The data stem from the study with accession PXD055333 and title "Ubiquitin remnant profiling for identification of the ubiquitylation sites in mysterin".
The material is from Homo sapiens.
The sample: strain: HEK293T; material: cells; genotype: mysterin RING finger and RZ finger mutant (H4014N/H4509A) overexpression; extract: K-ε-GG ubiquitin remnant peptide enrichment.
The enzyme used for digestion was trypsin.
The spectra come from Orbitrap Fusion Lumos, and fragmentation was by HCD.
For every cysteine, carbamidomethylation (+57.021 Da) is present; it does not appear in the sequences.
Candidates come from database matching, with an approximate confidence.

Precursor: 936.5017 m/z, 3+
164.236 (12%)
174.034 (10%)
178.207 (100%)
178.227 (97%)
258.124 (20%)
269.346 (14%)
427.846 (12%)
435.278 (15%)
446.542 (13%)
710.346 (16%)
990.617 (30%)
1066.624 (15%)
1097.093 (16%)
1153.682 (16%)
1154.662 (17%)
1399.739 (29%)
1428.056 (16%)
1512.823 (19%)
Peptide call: WAVTGTPIQNNLLDMYSLLK(+114.04)FLR
Estimated confidence: 90%
Molecular formula: C129H203N33O35S | Monoisotopic mass: 2806.4840 Da | Explained intensity: 28% | Bond coverage: 6 of 22 | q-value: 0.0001 | Organism: Homo sapiens | Observed mass: 2806.483 Da
Peak annotations:
258.124	b2
435.278	y3
990.617	y7
1153.682	y8
1399.739	y10
1512.823	y11